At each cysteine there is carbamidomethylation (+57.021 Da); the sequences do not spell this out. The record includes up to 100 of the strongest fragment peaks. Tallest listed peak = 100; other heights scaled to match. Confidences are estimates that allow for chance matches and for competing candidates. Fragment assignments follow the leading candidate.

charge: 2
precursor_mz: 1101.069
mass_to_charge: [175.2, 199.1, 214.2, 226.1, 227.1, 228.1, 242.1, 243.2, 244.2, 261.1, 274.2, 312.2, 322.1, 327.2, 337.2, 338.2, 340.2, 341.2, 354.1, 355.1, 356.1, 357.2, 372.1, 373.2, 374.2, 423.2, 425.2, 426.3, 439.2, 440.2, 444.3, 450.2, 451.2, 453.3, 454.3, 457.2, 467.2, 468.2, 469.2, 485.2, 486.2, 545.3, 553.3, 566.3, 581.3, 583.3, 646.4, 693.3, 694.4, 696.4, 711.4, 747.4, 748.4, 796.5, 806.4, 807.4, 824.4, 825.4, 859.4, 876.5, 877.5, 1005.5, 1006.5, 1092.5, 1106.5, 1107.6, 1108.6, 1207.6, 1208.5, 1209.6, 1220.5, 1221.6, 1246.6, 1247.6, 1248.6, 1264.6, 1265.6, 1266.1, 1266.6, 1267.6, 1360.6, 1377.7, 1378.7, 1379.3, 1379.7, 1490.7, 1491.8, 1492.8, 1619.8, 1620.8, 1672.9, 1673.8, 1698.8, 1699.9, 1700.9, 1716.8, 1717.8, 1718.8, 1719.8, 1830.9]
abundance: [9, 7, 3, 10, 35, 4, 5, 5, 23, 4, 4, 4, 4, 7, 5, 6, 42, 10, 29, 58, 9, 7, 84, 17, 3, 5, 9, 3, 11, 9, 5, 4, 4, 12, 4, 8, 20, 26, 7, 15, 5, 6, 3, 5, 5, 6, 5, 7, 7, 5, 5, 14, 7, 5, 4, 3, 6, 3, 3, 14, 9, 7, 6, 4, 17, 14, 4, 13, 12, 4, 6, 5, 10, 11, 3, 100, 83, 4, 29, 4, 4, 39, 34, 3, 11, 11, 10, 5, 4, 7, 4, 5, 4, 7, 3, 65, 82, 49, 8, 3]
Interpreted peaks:
175.2 y1 +R
274.2 y2 +V
444.3 y4 +GI
545.3 y5 +T
646.4 y6 +T
747.4 y7 +T
876.5 y8 +E
1005.5 y9 +E
1106.5 y10 +T
1207.6 y11 +T
1264.6 y12 +G
1377.7 y13 +I
1490.7 y14 +L
1619.8 y15 +E
1716.8 y16 +P
244.2 b2 +QD
372.1 b3 +Q
485.2 b4 +L
711.4 b6 +PE
824.4 b7 +L
859.4 y8-NH3
1246.6 y12-H2O
1247.6 y12-NH3
1360.6 y13-NH3
1698.8 y16-H2O
1699.9 y16-NH3
226.1 b2-H2O
227.1 b2-NH3
354.1 b3-H2O
355.1 b3-NH3
467.2 b4-H2O
468.2 b4-NH3
693.3 b6-H2O
694.4 b6-NH3
806.4 b7-H2O
457.2 a4
796.5 a7
356.1 b3-NH3 isotope
373.2 b3 isotope
469.2 b4-NH3 isotope
486.2 b4 isotope
748.4 y7 isotope
825.4 b7 isotope
877.5 y8 isotope
1006.5 y9 isotope
1107.6 y10 isotope
1208.5 y11 isotope
1248.6 y12-NH3 isotope
1265.6 y12 isotope
1378.7 y13 isotope
1491.8 y14 isotope
1700.9 y16-NH3 isotope
1717.8 y16 isotope
Peptide matches:
* QDQLPELIGTTEETTTGIVR | 99%
Monoisotopic mass: 2200.1223 Da
Explained intensity: 73%
Bond coverage: 17 of 19
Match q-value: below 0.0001
Source protein: Adenosylhomocysteinase (ahcY, Q111K6)
Position in protein: 145-164
Taxon: Trichodesmium erythraeum
Measured neutral mass: 2200.123 Da

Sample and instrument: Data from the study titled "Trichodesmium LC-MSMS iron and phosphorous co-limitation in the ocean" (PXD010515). Origin (species): Trichodesmium erythraeum IMS101. Digestion was done with trypsin. The spectra were recorded on Orbitrap Fusion. Fragments were measured at unit resolution, so match them within 0.5 m/z.